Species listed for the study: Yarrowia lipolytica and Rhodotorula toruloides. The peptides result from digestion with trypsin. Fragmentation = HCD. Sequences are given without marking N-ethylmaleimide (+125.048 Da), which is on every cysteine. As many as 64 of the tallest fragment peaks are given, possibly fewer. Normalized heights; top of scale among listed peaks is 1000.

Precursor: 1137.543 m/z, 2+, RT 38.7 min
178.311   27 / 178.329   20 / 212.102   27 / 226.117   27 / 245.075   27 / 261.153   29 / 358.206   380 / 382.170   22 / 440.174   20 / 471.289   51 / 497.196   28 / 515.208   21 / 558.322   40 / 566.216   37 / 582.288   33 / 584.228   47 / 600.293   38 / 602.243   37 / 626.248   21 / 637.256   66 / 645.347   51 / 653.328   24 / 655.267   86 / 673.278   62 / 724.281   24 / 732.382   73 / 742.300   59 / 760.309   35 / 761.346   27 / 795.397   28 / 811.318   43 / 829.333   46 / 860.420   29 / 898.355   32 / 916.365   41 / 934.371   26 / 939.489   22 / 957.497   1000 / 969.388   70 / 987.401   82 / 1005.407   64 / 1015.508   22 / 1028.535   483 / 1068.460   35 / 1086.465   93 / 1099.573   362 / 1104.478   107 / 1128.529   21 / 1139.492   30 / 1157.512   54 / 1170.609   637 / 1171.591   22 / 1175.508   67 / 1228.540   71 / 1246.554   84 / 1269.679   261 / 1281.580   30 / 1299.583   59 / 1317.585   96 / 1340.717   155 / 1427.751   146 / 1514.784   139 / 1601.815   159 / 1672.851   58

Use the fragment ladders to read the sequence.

Neutral mass 2273.071 Da (precursor m/z 1137.543, 2+).

With water plus a proton (19.018) as the starting point, the y ladder from the C-terminus reads:
y2 261.153: +242.135 = perhaps E + L/I, or K + N (order unknown)
y3 358.206: +97.053 = P
y4 471.289: +113.083 = L/I
y5 558.322: +87.033 = S
y6 645.347: +87.025 = S
y7 732.382: +87.035 = S
y9 957.497: +225.115 = perhaps P + Q (order unknown)
y10 1028.535: +71.038 = A
y11 1099.573: +71.038 = A
y12 1170.609: +71.036 = A
y13 1269.679: +99.070 = V
y14 1340.717: +71.038 = A
y15 1427.751: +87.034 = S
y16 1514.784: +87.033 = S
y17 1601.815: +87.031 = S
y18 1672.851: +71.036 = A
Interval from the last y ion to the full peptide (MH+): 601.23 = a gap that this step does not resolve

The b series is read from the N-terminus and starts from a proton (1.007):
b2 245.075: +244.068 = perhaps D + E (order unknown)
b 515.208: +270.133 = perhaps N + R (order unknown)
b 602.243: +87.035 = S
b 673.278: +71.035 = A
b 760.309: +87.031 = S
b 934.371: +174.062 = tentatively S + S
b 1005.407: +71.036 = A
b 1104.478: +99.071 = V
b 1175.508: +71.030 = A
b 1246.554: +71.046 = A
b 1317.585: +71.031 = A

Putting the steps together: <gap 244.068><gap 270.133>SASSSAVAAA<gap 225.115>SSSLP<gap 242.135>. This is not a full sequence. Each L may be isoleucine.

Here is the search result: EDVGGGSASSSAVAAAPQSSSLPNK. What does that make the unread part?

The gap of 244.068 is ED, calculated 244.070.
The gap of 270.133 is VGGG, calculated 270.133.
The gap of 225.115 is PQ, calculated 225.111.
The gap of 242.135 is NK, calculated 242.138.
Peptide mass: 2273.077 Da (calculated).

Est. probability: 0.99
Peak assignments:
mz,ion
212.102,PN internal
226.117,PQ internal
245.075,b2
261.153,y2
358.206,y3
440.174,b5-H2O
471.289,y4
497.196,b6-H2O
515.208,b6
558.322,y5
584.228,b7-H2O
600.293,PQSSSL internal
602.243,b7
645.347,y6
655.267,b8-H2O
673.278,b8
732.382,y7
742.300,b9-H2O
760.309,b9
829.333,b10-H2O
916.365,b11-H2O
934.371,b11
939.489,y9-H2O
957.497,y9
987.401,b12-H2O
1005.407,b12
1015.508,y23 2+
1028.535,y10
1086.465,b13-H2O
1099.573,y11
1104.478,b13
1128.529,prec-H2O 2+
1157.512,b14-H2O
1170.609,y12
1175.508,b14
1228.540,b15-H2O
1246.554,b15
1269.679,y13
1299.583,b16-H2O
1317.585,b16
1340.717,y14
1427.751,y15
1514.784,y16
1601.815,y17
1672.851,y18